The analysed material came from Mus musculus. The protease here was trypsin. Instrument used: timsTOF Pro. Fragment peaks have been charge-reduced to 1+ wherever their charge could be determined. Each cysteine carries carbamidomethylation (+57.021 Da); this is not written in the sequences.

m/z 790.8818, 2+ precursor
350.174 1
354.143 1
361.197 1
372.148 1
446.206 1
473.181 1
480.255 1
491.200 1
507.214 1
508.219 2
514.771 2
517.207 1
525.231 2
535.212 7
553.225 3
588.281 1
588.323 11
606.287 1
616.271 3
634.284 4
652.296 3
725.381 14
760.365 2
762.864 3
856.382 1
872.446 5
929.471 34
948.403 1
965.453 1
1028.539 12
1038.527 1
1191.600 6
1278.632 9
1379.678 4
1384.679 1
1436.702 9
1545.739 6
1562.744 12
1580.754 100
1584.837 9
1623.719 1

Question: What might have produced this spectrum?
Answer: GSGTSYVGFHGGLWR (0.99)

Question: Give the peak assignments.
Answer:
361.20  y2
372.15  b5-H2O
514.77  y9(2+)
525.23  a6
535.21  b6-H2O
553.23  b6
588.32  y5
634.28  b7-H2O
652.30  b7
725.38  y6
856.38  b9
872.45  y7
929.47  y8
1028.54  y9
1191.60  y10
1278.63  y11
1379.68  y12
1436.70  y13
1580.75  precursor